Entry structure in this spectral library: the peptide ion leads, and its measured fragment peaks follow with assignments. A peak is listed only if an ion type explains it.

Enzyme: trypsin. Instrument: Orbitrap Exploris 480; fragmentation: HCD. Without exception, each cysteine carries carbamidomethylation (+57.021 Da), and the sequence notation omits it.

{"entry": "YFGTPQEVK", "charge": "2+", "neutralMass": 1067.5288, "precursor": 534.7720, "Mz": [120.081,129.102,130.086,136.075,147.113,159.076,205.097,226.119,246.181,283.144,300.671,306.145,311.139,327.166,355.161,357.213,368.160,370.700,375.224,454.229,486.254,503.282,582.325,583.312,600.335,683.369,701.383,740.393,758.404,887.461,905.471], "intensity": [34,6,3,100,6,1,1,9,4,51,1,1,8,1,15,5,3,1,4,10,2,2,1,1,41,1,3,9,41,3,14], "ion": ["F immonium","y1-H2O","y1-NH3","Y immonium","y1","internal GT","internal FG","internal PQ","y2","a2","y5 2+","internal FGT","b2","internal TPQ","internal PQE","y3-H2O","b3","y7-H2O 2+","y3","internal PQEV","y4-NH3","y4","y5-H2O","y5-NH3","y5","y6-H2O","y6","y7-H2O","y7","y8-H2O","y8"]}
How sure: 0.99

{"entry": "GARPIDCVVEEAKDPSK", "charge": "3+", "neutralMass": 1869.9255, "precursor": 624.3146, "Mz": [129.066,129.102,130.086,133.043,147.113,234.145,313.187,331.198,358.161,385.684,435.219,446.224,574.319,610.331,645.357,770.361,770.875,774.399,841.434,869.429,885.432,903.441,968.499,1002.509,1097.541], "intensity": [23,100,34,17,57,19,15,89,24,23,13,17,13,51,21,77,34,27,36,73,14,54,23,32,15], "ion": ["b2","y1-H2O","y1-NH3","C(cam) immonium","y1","y2","y3-H2O","y3","internal VEE","b7 2+","b8 2+","y4","y5","b6","y6","b7","b14 2+","y7","a8","b8","y8-H2O","y8","b9","y9","b10"]}
How sure: 0.99

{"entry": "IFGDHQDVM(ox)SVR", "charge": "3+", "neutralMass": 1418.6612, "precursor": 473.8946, "Mz": [110.071,120.081,175.119,233.165,244.093,253.093,266.125,274.188,310.115,361.220,381.151,438.172,444.257,457.182,462.237,494.237,508.254,543.325,548.262,551.750,571.258,571.754,580.261,607.323,621.796,644.790,645.287,653.795,658.352,722.349,786.410,850.406,923.471], "intensity": [67,100,43,40,9,9,11,6,19,18,6,8,17,13,40,37,15,21,36,9,9,9,34,14,73,6,10,40,48,29,53,29,7], "ion": ["H immonium","F immonium","y1","a2","internal QD","internal DH","internal HQ","y2","internal GDH","y3","internal DHQ","internal GDHQ","y4-CH4SO","internal FGDH","y8-CH4SO 2+","y8 2+","y4","y5-CH4SO","y10-CH4SO 2+","y9 2+","y10-H2O 2+","y10-NH3 2+","y10 2+","y5","y11-CH4SO 2+","y11-H2O 2+","y11-NH3 2+","y11 2+","y6-CH4SO","y6","y7-CH4SO","y7","y8-CH4SO"]}
How sure: 0.99

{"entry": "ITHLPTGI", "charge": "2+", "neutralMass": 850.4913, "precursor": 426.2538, "Mz": [110.071,132.102,171.113,189.123,197.129,215.139,334.187,352.198,387.225,437.287,465.282,720.405], "intensity": [49,57,14,52,8,9,19,100,11,17,56,13], "ion": ["H immonium","y1","y2-H2O","y2","b2-H2O","b2","b3-H2O","b3","y4","a4","b4","b7"]}
How sure: 0.90
Next best: ITHIPTGI (prob. 0.10)